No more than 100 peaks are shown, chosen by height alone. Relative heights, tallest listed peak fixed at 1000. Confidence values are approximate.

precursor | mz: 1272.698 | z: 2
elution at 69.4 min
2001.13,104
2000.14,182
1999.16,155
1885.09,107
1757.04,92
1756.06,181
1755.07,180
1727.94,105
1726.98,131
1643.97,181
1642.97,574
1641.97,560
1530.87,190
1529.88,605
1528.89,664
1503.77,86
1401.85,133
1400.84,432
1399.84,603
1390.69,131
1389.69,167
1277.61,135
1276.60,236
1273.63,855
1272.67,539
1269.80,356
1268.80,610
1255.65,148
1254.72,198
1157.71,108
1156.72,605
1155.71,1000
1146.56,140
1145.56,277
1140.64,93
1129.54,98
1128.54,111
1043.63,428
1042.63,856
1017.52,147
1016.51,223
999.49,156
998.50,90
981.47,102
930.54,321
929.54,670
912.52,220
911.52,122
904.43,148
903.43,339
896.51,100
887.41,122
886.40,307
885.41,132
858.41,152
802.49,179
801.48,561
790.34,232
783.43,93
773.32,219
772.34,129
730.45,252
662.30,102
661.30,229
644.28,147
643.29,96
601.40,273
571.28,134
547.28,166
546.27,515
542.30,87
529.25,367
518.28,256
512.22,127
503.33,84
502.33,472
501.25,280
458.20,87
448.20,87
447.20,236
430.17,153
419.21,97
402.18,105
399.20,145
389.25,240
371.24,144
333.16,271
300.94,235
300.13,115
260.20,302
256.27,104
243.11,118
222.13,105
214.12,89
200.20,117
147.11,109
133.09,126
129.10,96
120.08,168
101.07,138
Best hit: FGQNVDELLEMILLQAEVLELK (prob. 0.98)
Mods: none
Chemical formula: C115H190N26O36S
Calculated monoisotopic mass: 2543.3557 Da
Bond coverage: 19 of 21
Observed mass: 2543.381 Da
Residues whose order the peaks leave open: F1-Q3
Peak identities: 101.07 Q immonium, 120.08 F immonium, 129.10 y1-H2O, 147.11 y1, 214.12 int(NV), 243.11 int(QN), 260.20 y2, 300.13 int(GQN), 333.16 b3, 389.25 y3, 399.20 int(GQNV), 419.21 a4, 430.17 b4-NH3, 447.20 b4, 448.20 b4 13C, 458.20 int(NVDE), 502.33 y4, 503.33 y4 13C, 518.28 a5, 529.25 b5-NH3, 546.27 b5, 547.28 b5 13C, 601.40 y5, 643.29 b6-H2O, 644.28 b6-NH3, 661.30 b6, 662.30 b6 13C, 730.45 y6, 772.34 b7-H2O, 773.32 b7-NH3, 790.34 b7, 801.48 y7, 802.49 y7 13C, 885.41 b8-H2O, 886.40 b8-NH3, 887.41 b8-NH3 13C, 903.43 b8, 904.43 b8 13C, 911.52 y8-H2O, 912.52 y8-NH3, 929.54 y8, 930.54 y8 13C, 998.50 b9-H2O, 999.49 b9-NH3, 1016.51 b9, 1017.52 b9 13C, 1042.63 y9, 1043.63 y9 13C, 1128.54 b10-NH3, 1129.54 b10-NH3 13C, 1145.56 b10, 1146.56 b10 13C, 1155.71 y10, 1156.72 y10 13C, 1268.80 y11, 1269.80 y11 13C, 1276.60 b11, 1277.61 b11 13C, 1389.69 b12, 1390.69 b12 13C, 1399.84 y12, 1400.84 y12 13C, 1401.85 y12 13C2, 1528.89 y13, 1641.97 y14, 1642.97 y14 13C, 1643.97 y14 13C2

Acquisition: Experimental condition: material: bacterial cells; medium: meat simulation medium; time: exponential growth phase. Digestion protease: trypsin. Run on Q Exactive HF-X, fragmented with HCD.